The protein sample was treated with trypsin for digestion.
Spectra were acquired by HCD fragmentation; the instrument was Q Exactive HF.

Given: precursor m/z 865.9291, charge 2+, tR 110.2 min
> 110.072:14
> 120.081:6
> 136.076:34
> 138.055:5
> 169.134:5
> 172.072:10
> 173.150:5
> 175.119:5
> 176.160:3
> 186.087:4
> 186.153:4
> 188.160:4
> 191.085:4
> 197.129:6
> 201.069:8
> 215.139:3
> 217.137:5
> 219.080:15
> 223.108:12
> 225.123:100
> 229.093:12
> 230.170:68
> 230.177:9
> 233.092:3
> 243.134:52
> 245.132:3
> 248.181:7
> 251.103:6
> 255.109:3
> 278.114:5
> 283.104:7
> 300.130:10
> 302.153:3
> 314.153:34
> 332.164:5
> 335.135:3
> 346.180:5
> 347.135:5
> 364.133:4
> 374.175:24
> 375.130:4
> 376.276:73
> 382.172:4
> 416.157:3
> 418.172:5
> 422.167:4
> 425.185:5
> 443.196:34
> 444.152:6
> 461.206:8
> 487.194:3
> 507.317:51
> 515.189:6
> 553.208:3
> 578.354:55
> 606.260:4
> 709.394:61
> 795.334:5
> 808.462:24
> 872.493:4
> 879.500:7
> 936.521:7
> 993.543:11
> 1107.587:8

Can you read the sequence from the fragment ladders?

The precursor m/z of 865.9291 at charge 2+ translates to a neutral mass of 1729.844 Da.

From the C-terminus, the y series, with water plus one proton (19.018) as its origin:
y1 376.276: +357.258 = K(+229.16)
y2 507.317: +131.041 = M
y3 578.354: +71.037 = A
y4 709.394: +131.040 = M
y5 808.462: +99.068 = V
y6 879.500: +71.038 = A
y7 936.521: +57.021 = G
y8 993.543: +57.022 = G
y9 1107.587: +114.044 = N
The gap from the last y ion to the whole peptide (MH+) is 623.26, which corresponds to a gap of unknown composition

b ions: N-terminus first, starting mass one proton (1.007):
b2 243.134: +242.127 = possibly E + L/I (order not shown)
b3 374.175: +131.041 = M
b4 461.206: +87.031 = S
b? 795.334: +334.128 = a gap of unknown composition

From b 461.206, y 1107.587 and the neutral mass: 163.07 = Y

Reading, N- to C-terminus: [242.127 Da]MSYNGGAVMAMK[TMT6plex] (unresolved stretches are given as masses).

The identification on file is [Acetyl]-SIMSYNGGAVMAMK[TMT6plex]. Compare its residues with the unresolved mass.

- [Acetyl]-SI: calculated 242.127, observed 242.127
Calculated mass 1729.840 Da; observed 1729.844 Da.

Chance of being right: 0.99
Explained peaks: y1 376.276 | y2 507.317 | y3 578.354 | y4 709.394 | y5 808.462 | y6 879.500 | y7 936.521 | y8 993.543 | y9 1107.587 | b2 243.134 | b3 374.175 | b4 461.206 | b7 795.334 | b2-H2O 225.123 | b4-H2O 443.196 | b5-H2O 606.260 | a2 215.139 | a3 346.180 | int NG 172.072 | int GGA 186.087 | int MS-CO 191.085 | int MS-H2O 201.069 | int IM-CO 217.137 | int MS 219.080 | int SY-CO 223.108 | int NGG 229.093 | int SY-H2O 233.092 | int IM 245.132 | int SY 251.103 | int YN 278.114 | int NGGA 300.130 | int AVM 302.153 | int IMS-H2O 314.153 | int IMS 332.164 | int YNG 335.135 | int SYNG 422.167 | imm. Y 136.076 | tag ion 230.170